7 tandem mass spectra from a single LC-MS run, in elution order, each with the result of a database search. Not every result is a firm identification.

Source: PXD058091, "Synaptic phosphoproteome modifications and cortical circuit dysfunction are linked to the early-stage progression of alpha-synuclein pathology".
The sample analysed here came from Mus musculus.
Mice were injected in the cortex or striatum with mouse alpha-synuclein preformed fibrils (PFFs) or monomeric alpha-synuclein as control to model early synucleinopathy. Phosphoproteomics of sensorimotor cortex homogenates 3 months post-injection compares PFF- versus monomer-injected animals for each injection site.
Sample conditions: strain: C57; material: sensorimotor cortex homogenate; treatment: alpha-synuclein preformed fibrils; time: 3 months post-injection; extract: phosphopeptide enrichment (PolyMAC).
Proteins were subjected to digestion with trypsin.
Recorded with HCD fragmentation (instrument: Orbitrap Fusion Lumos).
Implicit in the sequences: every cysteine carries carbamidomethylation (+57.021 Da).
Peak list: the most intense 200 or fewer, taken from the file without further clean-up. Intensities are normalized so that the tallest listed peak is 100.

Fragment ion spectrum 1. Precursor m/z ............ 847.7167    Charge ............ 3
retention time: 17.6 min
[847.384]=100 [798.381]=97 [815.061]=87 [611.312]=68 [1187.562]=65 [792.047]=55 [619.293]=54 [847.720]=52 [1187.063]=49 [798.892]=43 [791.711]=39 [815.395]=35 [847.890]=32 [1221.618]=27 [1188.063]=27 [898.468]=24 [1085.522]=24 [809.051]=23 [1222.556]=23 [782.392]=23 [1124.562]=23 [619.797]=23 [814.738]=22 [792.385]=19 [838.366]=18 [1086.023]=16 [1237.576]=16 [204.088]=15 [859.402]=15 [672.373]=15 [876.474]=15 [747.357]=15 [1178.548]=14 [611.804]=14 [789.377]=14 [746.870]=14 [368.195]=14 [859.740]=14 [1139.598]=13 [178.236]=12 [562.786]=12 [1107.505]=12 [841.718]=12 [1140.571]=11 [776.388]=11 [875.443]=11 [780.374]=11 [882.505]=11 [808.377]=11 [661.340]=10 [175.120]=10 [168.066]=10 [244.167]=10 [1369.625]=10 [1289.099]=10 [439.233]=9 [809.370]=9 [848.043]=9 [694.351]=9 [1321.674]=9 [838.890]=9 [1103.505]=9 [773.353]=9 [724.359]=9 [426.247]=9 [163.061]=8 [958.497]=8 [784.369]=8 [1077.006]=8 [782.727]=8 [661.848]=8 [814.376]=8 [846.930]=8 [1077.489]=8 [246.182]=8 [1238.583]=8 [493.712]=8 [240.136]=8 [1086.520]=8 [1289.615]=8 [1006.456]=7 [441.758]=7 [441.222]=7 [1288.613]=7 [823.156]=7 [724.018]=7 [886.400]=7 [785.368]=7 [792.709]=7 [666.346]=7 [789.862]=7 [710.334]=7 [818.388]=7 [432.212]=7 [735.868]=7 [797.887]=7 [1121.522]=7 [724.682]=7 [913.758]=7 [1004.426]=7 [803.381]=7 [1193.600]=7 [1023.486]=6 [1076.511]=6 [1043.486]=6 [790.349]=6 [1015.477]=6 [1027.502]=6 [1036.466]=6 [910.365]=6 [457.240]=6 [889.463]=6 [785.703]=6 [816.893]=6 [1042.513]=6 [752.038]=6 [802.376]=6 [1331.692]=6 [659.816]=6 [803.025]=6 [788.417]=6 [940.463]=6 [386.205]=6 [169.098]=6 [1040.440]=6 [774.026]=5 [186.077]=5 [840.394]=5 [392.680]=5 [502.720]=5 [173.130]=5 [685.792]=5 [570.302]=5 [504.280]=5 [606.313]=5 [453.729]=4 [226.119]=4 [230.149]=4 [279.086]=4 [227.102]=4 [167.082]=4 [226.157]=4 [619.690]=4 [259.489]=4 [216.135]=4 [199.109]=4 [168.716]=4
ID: KTS(+79.97)N(+0.98)S(+79.97)VEKTPSPPEPEPAGTAQK (0.30)
Ions assigned: internal PAG = 226.119 | b2 = 230.149 | y9-NH3²⁺ = 441.222 | y5 = 504.280 | y11²⁺ = 562.786 | y12²⁺ = 611.312 | y7 = 672.373 | y14-H2O²⁺ = 694.351 | b14-H3PO4²⁺ = 773.353 | precursor-H3PO4³⁺ = 815.061 | precursor-H3PO4³⁺ 13C = 815.395 | precursor-H2O³⁺ = 841.718 | precursor³⁺ = 847.720 | b16-H3PO4²⁺ = 886.400 | y9 = 898.468 | y19²⁺ = 1015.477 | y10 = 1027.502 | y21-H3PO4²⁺ = 1107.505 | y11 = 1124.562 | y12 = 1221.618

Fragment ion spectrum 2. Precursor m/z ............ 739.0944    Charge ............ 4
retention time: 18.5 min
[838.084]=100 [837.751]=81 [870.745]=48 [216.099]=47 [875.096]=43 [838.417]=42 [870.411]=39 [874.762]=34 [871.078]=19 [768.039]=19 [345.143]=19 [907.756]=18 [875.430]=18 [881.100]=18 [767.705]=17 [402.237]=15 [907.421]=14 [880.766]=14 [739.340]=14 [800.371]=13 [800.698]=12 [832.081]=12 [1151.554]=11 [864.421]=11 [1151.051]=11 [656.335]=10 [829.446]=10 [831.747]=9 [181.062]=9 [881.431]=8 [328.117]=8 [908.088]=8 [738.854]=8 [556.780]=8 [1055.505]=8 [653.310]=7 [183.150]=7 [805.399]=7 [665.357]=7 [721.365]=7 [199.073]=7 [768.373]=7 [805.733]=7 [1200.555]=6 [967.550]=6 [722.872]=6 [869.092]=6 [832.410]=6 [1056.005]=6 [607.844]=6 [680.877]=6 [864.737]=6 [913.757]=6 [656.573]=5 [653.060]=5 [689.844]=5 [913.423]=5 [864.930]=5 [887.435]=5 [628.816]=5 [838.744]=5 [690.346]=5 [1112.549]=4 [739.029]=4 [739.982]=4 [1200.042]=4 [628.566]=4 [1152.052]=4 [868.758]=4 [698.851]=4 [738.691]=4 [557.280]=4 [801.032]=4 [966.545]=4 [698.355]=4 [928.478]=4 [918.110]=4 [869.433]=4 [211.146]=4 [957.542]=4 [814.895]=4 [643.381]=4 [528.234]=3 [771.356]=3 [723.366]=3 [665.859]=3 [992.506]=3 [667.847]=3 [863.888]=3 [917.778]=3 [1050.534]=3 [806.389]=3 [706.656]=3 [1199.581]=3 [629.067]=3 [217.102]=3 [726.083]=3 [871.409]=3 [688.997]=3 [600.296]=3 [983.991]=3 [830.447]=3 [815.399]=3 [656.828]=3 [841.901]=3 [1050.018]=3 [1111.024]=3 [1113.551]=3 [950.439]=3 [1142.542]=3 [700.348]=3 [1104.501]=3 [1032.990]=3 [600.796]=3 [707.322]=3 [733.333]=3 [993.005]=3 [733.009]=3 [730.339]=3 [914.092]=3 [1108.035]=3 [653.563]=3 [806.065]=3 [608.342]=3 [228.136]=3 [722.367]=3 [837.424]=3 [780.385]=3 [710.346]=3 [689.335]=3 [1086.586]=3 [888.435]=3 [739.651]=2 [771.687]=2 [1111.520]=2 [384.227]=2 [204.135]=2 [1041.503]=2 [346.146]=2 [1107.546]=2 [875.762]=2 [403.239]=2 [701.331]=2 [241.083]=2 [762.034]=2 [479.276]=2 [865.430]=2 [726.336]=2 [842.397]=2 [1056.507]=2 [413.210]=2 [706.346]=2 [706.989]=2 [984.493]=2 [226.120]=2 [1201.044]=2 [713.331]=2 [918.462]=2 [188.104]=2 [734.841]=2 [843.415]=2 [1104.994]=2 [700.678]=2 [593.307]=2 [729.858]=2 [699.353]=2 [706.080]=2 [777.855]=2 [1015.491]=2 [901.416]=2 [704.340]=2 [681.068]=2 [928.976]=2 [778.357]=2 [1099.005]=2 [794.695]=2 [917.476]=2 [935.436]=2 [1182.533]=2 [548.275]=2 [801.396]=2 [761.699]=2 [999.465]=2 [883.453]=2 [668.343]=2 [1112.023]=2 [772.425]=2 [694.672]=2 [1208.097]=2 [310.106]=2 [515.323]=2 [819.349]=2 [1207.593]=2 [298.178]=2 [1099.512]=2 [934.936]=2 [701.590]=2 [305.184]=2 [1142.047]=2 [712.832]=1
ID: no confident match

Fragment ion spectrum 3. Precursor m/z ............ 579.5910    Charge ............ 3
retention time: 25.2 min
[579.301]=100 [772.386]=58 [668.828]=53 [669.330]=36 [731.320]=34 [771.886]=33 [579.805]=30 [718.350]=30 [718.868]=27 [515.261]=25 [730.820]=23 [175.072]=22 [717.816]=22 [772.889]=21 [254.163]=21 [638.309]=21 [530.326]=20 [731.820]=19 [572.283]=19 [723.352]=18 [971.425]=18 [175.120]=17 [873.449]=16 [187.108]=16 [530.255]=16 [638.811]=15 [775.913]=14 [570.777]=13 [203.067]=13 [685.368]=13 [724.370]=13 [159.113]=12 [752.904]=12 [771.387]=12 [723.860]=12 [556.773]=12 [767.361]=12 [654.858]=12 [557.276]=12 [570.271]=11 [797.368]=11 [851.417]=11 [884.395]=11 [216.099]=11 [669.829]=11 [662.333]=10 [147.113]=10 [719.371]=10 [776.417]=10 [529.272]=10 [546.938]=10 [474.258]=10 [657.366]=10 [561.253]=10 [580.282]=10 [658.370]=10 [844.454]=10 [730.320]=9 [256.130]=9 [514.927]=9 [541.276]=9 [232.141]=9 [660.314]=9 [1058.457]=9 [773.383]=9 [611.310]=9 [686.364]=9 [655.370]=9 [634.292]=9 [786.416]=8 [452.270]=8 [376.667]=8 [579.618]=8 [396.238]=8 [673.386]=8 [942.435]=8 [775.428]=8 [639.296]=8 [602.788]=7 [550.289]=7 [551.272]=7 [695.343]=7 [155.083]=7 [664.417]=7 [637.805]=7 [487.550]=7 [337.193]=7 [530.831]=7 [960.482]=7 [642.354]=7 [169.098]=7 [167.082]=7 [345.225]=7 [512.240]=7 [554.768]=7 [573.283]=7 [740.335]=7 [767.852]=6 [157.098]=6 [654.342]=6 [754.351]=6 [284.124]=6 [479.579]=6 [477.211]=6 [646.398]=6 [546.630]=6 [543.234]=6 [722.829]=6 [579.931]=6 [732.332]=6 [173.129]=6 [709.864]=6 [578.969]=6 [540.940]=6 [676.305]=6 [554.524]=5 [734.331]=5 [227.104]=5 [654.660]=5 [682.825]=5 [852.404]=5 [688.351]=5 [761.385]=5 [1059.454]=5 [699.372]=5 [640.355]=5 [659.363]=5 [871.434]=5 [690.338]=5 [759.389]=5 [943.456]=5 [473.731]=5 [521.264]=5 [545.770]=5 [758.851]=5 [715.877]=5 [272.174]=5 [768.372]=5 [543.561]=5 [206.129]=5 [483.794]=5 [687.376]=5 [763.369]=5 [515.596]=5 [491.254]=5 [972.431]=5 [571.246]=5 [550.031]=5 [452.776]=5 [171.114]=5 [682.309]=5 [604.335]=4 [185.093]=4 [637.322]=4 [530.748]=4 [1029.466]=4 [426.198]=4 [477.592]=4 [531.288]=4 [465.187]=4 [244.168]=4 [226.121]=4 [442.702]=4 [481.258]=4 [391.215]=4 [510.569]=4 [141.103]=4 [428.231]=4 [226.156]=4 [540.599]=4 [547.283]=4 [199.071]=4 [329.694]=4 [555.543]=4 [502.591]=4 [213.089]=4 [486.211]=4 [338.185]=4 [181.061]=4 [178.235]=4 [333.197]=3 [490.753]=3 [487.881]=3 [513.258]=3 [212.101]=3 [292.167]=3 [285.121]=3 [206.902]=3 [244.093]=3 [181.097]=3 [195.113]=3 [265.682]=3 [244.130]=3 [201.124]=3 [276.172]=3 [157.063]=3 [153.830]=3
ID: DSVDDNHLS(+79.97)PSRWK via the M+1 peak (0.65)
Ions assigned: y1 = 147.113 | a2 = 175.072 | b2 = 203.067 | b3-H2O = 284.124 | y2 = 333.197 | y5²⁺ = 337.193 | y8²⁺ = 545.770 | y9²⁺ = 602.788 | y10-H3PO4²⁺ = 611.310 | y5-H2O = 655.370 | y10²⁺ = 660.314 | y11-H3PO4²⁺ = 668.828 | y11-H3PO4²⁺ 13C = 669.330 | y11-H3PO4²⁺ 13C2 = 669.829 | y5 = 673.386 | y11²⁺ = 717.816 | y12-H3PO4²⁺ = 718.350 | y12-NH3²⁺ = 758.851 | y12²⁺ = 767.361

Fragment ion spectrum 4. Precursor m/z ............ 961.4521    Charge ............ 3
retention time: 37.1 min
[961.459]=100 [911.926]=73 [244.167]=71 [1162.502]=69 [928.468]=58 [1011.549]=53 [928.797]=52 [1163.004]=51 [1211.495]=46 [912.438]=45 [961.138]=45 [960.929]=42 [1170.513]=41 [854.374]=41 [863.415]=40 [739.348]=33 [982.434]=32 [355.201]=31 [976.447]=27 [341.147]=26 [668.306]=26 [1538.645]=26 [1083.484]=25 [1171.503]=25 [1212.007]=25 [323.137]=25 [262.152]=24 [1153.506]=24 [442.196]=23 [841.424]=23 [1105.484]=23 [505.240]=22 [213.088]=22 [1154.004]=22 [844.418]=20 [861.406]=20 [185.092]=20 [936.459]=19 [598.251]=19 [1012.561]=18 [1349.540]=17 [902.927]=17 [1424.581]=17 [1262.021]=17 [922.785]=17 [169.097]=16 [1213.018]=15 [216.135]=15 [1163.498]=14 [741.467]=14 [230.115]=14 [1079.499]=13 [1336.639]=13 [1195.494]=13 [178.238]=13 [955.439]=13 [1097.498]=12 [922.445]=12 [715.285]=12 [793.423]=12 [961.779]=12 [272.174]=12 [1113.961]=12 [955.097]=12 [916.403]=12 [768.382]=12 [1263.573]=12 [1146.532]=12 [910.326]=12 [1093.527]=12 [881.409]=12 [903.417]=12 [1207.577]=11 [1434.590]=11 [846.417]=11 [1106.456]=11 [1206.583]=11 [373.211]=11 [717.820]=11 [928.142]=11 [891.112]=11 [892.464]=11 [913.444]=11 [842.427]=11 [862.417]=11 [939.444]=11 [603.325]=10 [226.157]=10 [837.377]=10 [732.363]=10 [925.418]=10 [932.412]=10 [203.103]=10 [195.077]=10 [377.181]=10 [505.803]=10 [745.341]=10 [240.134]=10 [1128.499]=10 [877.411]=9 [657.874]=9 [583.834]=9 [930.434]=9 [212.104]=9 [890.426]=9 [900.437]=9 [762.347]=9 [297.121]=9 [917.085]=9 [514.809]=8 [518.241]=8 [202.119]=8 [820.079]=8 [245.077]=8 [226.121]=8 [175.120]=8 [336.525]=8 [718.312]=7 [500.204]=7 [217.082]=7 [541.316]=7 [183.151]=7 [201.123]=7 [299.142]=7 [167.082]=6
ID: TTSKPLIS(+79.97)VTAQSSTESTQDAYQDSR via the M+1 peak (0.45) / TTSKPLISVTAQSS(+79.97)TESTQDAYQDSR via the M+1 peak (0.15) / T(+79.97)TSKPLISVTAQSSTESTQDAYQDSR via the M+1 peak (0.05) / TTS(+79.97)KPLISVTAQSSTESTQDAYQDSR via the M+1 peak (0.05)
Ions assigned, assuming the first: y1 = 175.120 | b2-H2O = 185.092 | b2 = 203.103 | y2 = 262.152 | y3 = 377.181 | y4 = 505.240 | b10-H3PO4²⁺ = 505.803 | b11-H3PO4²⁺ = 541.316 | y5 = 668.306 | b14-H2O²⁺ = 732.363 | y6 = 739.348 | b7 = 741.467 | y7 = 854.374 | precursor-H3PO4³⁺ = 928.468 | precursor-H3PO4³⁺ 13C = 928.797 | precursor-H2O³⁺ = 955.097 | precursor-H2O³⁺ 13C = 955.439 | y8 = 982.434 | y9 = 1083.484 | y10-NH3 = 1153.506 | y10 = 1170.513

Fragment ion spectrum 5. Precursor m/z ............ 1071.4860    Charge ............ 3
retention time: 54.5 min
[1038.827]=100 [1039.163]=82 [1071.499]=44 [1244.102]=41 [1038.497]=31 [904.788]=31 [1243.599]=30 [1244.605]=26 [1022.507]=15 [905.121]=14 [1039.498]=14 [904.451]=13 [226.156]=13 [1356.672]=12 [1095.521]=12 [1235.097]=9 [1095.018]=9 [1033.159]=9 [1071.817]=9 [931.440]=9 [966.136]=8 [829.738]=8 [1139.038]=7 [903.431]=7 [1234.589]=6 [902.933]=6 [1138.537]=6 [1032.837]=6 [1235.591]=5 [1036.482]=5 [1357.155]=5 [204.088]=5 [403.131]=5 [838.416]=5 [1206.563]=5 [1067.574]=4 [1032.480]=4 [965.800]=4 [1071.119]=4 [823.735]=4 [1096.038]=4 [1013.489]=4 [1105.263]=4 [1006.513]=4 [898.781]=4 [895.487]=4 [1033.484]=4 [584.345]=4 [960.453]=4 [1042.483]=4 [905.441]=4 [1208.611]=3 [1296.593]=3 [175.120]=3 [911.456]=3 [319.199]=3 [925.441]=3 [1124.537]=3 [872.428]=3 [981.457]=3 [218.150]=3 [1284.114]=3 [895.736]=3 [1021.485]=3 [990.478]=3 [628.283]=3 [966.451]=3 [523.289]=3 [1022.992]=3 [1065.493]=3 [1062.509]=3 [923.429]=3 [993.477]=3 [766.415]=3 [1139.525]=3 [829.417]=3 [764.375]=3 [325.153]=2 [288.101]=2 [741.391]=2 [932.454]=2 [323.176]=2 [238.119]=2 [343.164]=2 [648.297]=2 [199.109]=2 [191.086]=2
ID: S(+79.97)MSDPKPLSPTADESSRAPFQYSEGFTAK via the M+1 peak (0.55) / SMS(+79.97)DPKPLSPTADESSRAPFQYSEGFTAK via the M+1 peak (0.30)
From protein: Protein piccolo (Pclo, Q9QYX7); Residues: 3608-3636
Ions assigned, assuming the first: y2 = 218.150 | b3-H3PO4 = 288.101 | y3 = 319.199 | b4-H3PO4 = 403.131 | y5 = 523.289 | b6-H3PO4 = 628.283 | y15-H2O²⁺ = 829.417 | y15²⁺ = 838.416 | y16²⁺ = 902.933 | y16²⁺ 13C = 903.431 | b9-H3PO4 = 925.441 | y17²⁺ = 960.453 | b10-H3PO4 = 1022.507 | precursor-H3PO4³⁺ = 1038.497 | precursor-H3PO4³⁺ 13C = 1038.827 | precursor-H3PO4³⁺ 13C2 = 1039.163 | precursor-H3PO4³⁺ 13C3 = 1039.498 | b20-H3PO4²⁺ = 1042.483 | precursor-NH3³⁺ = 1065.493 | y20²⁺ = 1095.018 | y20²⁺ 13C = 1095.521 | y21²⁺ = 1138.537 | y21²⁺ 13C = 1139.038 | y23-H2O²⁺ = 1234.589 | y23-H2O²⁺ 13C = 1235.097 | y23-H2O²⁺ 13C2 = 1235.591 | y23²⁺ = 1243.599 | y23²⁺ 13C = 1244.102 | y23²⁺ 13C2 = 1244.605

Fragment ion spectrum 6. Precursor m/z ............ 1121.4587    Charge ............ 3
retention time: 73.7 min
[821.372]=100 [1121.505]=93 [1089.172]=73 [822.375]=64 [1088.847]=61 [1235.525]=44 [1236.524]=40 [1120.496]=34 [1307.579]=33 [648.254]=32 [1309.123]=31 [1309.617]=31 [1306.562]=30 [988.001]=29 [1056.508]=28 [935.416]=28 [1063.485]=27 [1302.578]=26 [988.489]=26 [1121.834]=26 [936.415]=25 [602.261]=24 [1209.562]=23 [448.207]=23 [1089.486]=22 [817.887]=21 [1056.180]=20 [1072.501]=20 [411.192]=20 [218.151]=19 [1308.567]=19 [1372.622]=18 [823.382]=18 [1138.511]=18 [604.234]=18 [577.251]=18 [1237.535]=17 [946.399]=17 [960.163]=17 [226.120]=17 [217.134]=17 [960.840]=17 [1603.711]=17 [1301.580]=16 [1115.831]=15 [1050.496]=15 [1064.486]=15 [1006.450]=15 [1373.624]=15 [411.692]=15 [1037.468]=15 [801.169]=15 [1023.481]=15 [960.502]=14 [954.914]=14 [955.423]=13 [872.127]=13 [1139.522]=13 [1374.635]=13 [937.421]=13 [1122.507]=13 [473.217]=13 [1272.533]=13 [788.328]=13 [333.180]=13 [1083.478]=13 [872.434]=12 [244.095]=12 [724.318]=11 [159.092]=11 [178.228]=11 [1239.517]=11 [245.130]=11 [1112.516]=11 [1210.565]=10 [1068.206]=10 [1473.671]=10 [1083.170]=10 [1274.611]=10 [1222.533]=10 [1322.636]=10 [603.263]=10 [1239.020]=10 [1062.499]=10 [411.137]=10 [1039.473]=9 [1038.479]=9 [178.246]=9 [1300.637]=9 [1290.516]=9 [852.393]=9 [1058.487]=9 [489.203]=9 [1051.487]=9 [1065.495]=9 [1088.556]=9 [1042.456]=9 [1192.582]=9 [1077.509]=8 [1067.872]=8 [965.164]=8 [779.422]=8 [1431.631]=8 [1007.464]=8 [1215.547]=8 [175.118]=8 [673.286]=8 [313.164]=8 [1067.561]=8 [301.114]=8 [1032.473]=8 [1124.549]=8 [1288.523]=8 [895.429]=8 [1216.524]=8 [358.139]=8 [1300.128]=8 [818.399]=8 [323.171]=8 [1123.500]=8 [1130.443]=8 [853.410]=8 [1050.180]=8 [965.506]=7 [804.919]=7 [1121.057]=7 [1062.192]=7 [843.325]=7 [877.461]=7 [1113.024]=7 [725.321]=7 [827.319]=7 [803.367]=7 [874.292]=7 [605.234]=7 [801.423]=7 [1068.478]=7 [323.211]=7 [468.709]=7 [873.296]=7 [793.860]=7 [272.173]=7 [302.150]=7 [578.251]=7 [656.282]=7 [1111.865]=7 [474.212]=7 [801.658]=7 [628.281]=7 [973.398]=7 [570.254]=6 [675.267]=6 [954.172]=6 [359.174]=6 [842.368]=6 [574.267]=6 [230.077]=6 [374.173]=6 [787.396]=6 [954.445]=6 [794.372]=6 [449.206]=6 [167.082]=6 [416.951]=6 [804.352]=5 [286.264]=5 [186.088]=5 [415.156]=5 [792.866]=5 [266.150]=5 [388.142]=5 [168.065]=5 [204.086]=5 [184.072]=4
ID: TYATEWSDDESGNPFGGNEANGGANPFEDDAK (0.90)
Theoretical neutral mass: 3361.3556 Da; Intensity explained: 24%; From protein: Protein kinase C and casein kinase substrate in neurons protein 1 (Pacsin1, Q61644); Residues: 352-383; Order not fixed by the main ion series: T1-G22, A31-K32
Ions assigned: imm W = 159.092 | internal GGA = 186.088 | y2 = 218.151 | internal GNE = 301.114 | internal PFG = 302.150 | y3 = 333.180 | internal GGNE = 358.139 | internal NPF = 359.174 | internal PFE = 374.173 | y7²⁺ = 411.192 | y7²⁺ 13C = 411.692 | y4 = 448.207 | internal PFGGN = 473.217 | internal PFED = 489.203 | y5 = 577.251 | y5 13C = 578.251 | internal PFGGNE = 602.261 | internal PFGGNE 13C = 603.263 | internal PFEDDA = 675.267 | y6 = 724.318 | y6 13C = 725.321 | y7-H2O = 803.367 | y7-NH3 = 804.352 | y7 = 821.372 | y7 13C = 822.375 | y7 13C2 = 823.382 | y8 = 935.416 | y8 13C = 936.415 | y8 13C2 = 937.421 | y9 = 1006.450 | y10 = 1063.485 | y10 13C = 1064.486 | y10 13C2 = 1065.495 | y12-H2O = 1216.524

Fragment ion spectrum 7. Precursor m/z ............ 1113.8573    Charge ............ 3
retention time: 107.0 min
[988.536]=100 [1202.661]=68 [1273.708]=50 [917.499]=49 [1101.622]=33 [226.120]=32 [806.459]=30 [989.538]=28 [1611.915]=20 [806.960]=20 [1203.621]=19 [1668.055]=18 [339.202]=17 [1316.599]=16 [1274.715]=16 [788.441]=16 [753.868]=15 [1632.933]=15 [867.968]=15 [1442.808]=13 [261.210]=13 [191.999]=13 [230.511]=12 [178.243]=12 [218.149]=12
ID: none found